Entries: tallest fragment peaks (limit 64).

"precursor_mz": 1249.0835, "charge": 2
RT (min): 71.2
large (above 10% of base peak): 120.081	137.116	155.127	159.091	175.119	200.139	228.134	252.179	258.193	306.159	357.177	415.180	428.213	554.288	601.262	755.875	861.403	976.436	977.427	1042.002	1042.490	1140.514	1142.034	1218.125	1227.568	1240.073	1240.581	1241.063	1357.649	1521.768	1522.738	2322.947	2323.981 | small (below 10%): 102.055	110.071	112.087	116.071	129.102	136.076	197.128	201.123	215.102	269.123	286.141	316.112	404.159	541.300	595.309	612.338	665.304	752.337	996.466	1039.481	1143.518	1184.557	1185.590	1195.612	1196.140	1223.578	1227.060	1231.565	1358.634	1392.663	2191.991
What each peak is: 175.119 is y1; 665.304 is y5; 752.337 is y6; 1140.514 is y9; 755.875 is y12++; 1042.002 is y16++; 1142.034 is y18++; 215.102 is b2; 286.141 is b3; 415.180 is b4; 601.262 is b5; 1357.649 is b11; 404.159 is y3-NH3; 1392.663 is y11-NH3; 1240.073 is parent-H2O++; 1240.581 is parent-NH3++; 316.112 is internal-DAE; 102.055 is immonium E; 112.087 is immonium R-NH3; 120.081 is immonium F; 136.076 is immonium Y; 159.091 is immonium W
Proposed sequence: VDAEWWAETLRPYQSPFMDR (good, 85%)
Mods: none | Calculated mass: 2496.1532 Da | Precursor error: -0.3 ppm | Matched intensity: 43% | Backbone bonds with an ion: 9 of 19 | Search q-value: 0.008 | Species: Homo sapiens | Order taken from the database: V1-D2, W6-E8, T9-R11, P12-Q14, P16-D19

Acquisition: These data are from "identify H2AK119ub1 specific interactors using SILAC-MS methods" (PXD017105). The sample was sourced from Homo sapiens. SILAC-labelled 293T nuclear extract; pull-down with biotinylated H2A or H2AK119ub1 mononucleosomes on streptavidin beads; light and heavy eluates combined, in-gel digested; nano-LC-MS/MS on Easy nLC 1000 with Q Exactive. Peptides were produced with trypsin as the protease. Fragmentation: HCD; instrument: Q Exactive.